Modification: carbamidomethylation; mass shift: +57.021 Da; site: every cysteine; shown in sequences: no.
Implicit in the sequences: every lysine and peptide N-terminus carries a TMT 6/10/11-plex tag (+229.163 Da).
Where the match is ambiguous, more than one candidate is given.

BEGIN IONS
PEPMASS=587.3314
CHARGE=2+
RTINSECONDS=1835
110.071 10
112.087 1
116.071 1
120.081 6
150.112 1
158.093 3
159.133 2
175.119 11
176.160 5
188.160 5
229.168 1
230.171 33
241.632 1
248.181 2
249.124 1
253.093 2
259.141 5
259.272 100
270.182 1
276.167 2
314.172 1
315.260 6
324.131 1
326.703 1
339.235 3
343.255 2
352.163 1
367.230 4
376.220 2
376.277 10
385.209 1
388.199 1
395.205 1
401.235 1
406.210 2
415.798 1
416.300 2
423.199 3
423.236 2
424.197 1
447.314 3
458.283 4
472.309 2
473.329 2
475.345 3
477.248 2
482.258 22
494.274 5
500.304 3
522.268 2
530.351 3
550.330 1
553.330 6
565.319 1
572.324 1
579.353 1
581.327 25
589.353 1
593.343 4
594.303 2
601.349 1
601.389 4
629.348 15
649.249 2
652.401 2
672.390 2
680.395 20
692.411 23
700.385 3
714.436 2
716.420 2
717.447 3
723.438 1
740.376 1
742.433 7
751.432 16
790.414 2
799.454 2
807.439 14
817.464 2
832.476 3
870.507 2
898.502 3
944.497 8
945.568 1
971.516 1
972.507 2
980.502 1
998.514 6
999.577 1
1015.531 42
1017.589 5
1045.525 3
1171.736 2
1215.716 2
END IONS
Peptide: HDVVAFTR
Estimated probability: 99%
Alternatives: none
Modifications: only the fixed ones; Chemical formula: C50[13C]4H85N14[15N]O14; Calculated mass: 1172.6505 Da; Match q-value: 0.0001; Source protein: Adenylosuccinate lyase (purB, P12047); Protein positions: 68-75; Taxon: Bacillus subtilis; Neutral mass: 1172.648 Da
Ion assignments: 175.119 y1; 276.167 y2; 423.236 y3; 494.274 y4; 593.343 y5; 692.411 y6; 807.439 y7; 367.230 b1; 482.258 b2; 581.327 b3; 680.395 b4; 751.432 b5; 376.220 b5++; 898.502 b6; 158.093 y1-NH3; 259.141 y2-NH3; 406.210 y3-NH3; 477.248 y4-NH3; 790.414 y7-NH3; 339.235 a1; 553.330 a3; 652.401 a4; 723.438 a5; 870.507 a6; 270.182 int. VVA; 314.172 int. DVV; 385.209 int. DVVA; 110.071 Imm-H; 112.087 Imm-R-NH3; 120.081 Imm-F; 230.171 intact tag

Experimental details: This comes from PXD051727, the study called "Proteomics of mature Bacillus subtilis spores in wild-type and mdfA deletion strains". In terms of species, the sample is from Bacillus subtilis PY79. The sample: strain: PY79; material: mature spores; extract: high pH reversed-phase peptide fraction; fraction: 4. Digested with trypsin. Recorded on Orbitrap Fusion.